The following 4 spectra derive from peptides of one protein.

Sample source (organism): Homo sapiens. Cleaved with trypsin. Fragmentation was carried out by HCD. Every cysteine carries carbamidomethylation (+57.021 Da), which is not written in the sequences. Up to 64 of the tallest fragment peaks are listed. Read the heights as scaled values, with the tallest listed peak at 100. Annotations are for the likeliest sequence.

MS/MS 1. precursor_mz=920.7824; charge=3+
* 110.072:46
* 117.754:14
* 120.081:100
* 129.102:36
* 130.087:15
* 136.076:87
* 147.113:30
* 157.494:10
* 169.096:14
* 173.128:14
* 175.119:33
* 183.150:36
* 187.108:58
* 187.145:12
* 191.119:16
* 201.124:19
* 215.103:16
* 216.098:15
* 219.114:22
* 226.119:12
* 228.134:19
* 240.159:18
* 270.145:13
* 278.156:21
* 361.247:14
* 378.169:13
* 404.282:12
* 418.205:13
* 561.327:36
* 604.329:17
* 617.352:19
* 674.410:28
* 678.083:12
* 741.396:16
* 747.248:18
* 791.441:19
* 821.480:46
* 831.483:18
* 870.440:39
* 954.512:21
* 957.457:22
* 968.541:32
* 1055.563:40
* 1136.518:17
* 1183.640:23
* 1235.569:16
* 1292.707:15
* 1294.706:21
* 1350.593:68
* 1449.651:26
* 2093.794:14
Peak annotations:
- 147.113: y1 +K
- 361.247: y3 +TL
- 561.327: y5 +AE
- 674.410: y6 +L
- 821.480: y7 +F
- 968.541: y8 +F
- 1055.563: y9 +S
- 1183.640: y10 +Q
- 215.103: b2 +DV
- 378.169: b3 +Y
- 604.329: b5 +LL
- 741.396: b6 +H
- 870.440: b7 +E
- 957.457: b8 +S
- 1235.569: b10 +YD
- 1350.593: b11 +D
- 1449.651: b12 +V
- 129.102: y1-H2O
- 130.087: y1-NH3
- 187.108: a2
- 216.098: int(QS)
- 228.134: int(VQ)
- 110.072: Imm-H
- 120.081: Imm-F
- 136.076: Imm-Y
Match: DVYLLHESYDDVQQSFFLAETLK
Estimated confidence: 99%
Runners-up: -

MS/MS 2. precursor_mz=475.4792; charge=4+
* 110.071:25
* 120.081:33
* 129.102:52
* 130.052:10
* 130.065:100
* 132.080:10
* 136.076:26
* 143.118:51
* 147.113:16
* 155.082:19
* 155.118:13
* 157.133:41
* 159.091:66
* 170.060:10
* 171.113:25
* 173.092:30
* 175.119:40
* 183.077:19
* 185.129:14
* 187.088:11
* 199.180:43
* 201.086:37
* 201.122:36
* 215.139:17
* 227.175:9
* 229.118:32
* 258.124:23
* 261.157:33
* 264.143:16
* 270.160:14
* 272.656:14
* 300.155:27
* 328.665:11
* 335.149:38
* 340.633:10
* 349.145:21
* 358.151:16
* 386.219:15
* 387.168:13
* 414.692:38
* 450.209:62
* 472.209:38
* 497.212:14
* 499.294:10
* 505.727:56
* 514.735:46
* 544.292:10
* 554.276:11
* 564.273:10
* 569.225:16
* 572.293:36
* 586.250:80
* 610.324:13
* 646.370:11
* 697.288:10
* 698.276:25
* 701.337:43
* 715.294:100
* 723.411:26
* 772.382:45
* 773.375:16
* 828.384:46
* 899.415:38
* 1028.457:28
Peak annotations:
- 175.119: y1 +R
- 335.149: y2 +C
- 472.209: y3 +H
- 586.250: y4 +N
- 715.294: y5 +E
- 358.151: y5²⁺
- 828.384: y6 +L
- 414.692: y6²⁺
- 899.415: y7 +A
- 450.209: y7²⁺
- 1028.457: y8 +E
- 514.735: y8²⁺
- 564.273: y9²⁺ +V
- 386.219: b3 +KWA
- 572.293: b4 +W
- 701.337: b5 +E
- 772.382: b6 +A
- 569.225: y4-NH3
- 697.288: y5-H2O
- 698.276: y5-NH3
- 349.145: y5-H2O²⁺
- 505.727: y8-H2O²⁺
- 143.118: int(AV-CO)
- 157.133: int(AL-CO)
- 171.113: int(AV)
- 173.092: int(EA-CO)
- 183.077: int(EA-H2O)
- 185.129: int(AL)
- 201.086: int(EA)
- 201.122: int(VE-CO)
- 229.118: int(VE)
- 258.124: int(WA)
- 300.155: int(EAV)
- 387.168: int(AWE)
- 110.071: Imm-H
- 159.091: Imm-W
Match: KWAWEAVEALENHCR
Estimated confidence: 99%
Runners-up: -

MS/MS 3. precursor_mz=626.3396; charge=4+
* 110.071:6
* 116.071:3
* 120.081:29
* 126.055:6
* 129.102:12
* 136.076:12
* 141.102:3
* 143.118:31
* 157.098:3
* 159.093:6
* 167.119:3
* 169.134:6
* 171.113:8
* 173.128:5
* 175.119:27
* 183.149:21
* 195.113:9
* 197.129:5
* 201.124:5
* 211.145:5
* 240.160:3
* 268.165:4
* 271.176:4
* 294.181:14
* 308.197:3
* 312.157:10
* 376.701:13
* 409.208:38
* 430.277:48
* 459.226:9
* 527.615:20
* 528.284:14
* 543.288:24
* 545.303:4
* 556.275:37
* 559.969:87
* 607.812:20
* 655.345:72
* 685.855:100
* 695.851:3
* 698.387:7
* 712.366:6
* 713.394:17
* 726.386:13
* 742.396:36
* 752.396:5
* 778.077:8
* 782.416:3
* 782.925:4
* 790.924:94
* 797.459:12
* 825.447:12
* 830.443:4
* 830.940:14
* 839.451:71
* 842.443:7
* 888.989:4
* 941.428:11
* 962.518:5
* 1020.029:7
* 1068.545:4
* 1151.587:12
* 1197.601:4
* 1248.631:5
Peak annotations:
- 175.119: y1 +R
- 430.277: y4 +AAI
- 545.303: y5 +D
- 713.394: y7 +PA
- 842.443: y8 +E
- 543.288: y10²⁺ +SR
- 607.812: y11²⁺ +E
- 685.855: y13²⁺ +GV
- 742.396: y14²⁺ +I
- 790.924: y15²⁺ +P
- 527.615: y15³⁺
- 839.451: y16²⁺ +P
- 559.969: y16³⁺
- 888.989: y17²⁺ +V
- 962.518: y18²⁺ +F
- 1020.029: y19²⁺ +D
- 778.077: y22³⁺ +PPV
- 171.113: b2 +GL
- 268.165: b3 +P
- 726.386: b7
- 825.447: b8 +V
- 271.176: y2-NH3
- 528.284: y5-NH3
- 1068.545: y10-NH3
- 782.416: y15-NH3²⁺
- 830.443: y16-H2O²⁺
- 143.118: a2
- 698.387: a7
- 797.459: a8
- 129.102: int(GV-CO)
- 157.098: int(GV)
- 167.119: int(PP-CO)
- 169.134: int(PV-CO)
- 183.149: int(LP-CO)
- 195.113: int(PP)
- 197.129: int(PV)
- 211.145: int(LP)
- 294.181: int(PPV)
- 308.197: int(LPP)
- 312.157: int(PVD)
- 409.208: int(PPVD)
- 459.226: int(PVDF)
- 556.275: int(PPVDF)
- 655.345: int(PPVDFV)
- 120.081: Imm-F
Match: GLPPVDFVPPIGVESREPADAAIR
Estimated confidence: 99%
Runners-up: -

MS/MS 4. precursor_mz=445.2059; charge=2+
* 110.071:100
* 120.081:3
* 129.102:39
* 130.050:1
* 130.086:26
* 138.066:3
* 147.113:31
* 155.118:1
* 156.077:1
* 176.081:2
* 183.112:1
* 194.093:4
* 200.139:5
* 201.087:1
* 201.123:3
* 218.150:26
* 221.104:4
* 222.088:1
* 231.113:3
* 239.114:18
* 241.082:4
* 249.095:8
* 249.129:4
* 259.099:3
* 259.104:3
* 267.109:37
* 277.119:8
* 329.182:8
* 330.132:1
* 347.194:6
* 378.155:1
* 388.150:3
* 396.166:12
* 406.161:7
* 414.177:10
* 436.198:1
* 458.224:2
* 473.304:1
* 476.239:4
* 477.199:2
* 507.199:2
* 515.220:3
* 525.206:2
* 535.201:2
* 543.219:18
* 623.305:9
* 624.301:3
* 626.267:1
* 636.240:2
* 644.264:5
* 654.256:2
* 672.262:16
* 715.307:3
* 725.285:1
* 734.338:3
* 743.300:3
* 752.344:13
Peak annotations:
- 147.113: y1 +K
- 218.150: y2 +A
- 347.194: y3 +E
- 476.239: y4 +E
- 623.305: y5 +F
- 752.344: y6 +E
- 267.109: b2 +HE
- 414.177: b3 +F
- 543.219: b4 +E
- 672.262: b5 +E
- 743.300: b6 +A
- 129.102: y1-H2O
- 130.086: y1-NH3
- 200.139: y2-H2O
- 201.123: y2-NH3
- 329.182: y3-H2O
- 458.224: y4-H2O
- 734.338: y6-H2O
- 249.095: b2-H2O
- 396.166: b3-H2O
- 525.206: b4-H2O
- 654.256: b5-H2O
- 725.285: b6-H2O
- 239.114: a2
- 644.264: a5
- 715.307: a6
- 436.198: precursor-H2O²⁺
- 201.087: int(EA)
- 277.119: int(EF)
- 330.132: int(EEA)
- 388.150: int(EFE-H2O)
- 406.161: int(EFE)
- 477.199: int(FEEA)
- 535.201: int(EFEE)
- 110.071: Imm-H
- 120.081: Imm-F
Match: HEFEEAK
Estimated confidence: 99%
Runners-up: -

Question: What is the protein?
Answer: Mannosyl-oligosaccharide 1,2-alpha-mannosidase IA (MAN1A1, P33908).

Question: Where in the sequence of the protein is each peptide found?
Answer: GLPPVDFVPPIGVESREPADAAIR (170-193), HEFEEAK (255-261), KWAWEAVEALENHCR (566-580), DVYLLHESYDDVQQSFFLAETLK (590-612).

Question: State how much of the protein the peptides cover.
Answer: Coverage by residue: 69 of 653 (11%).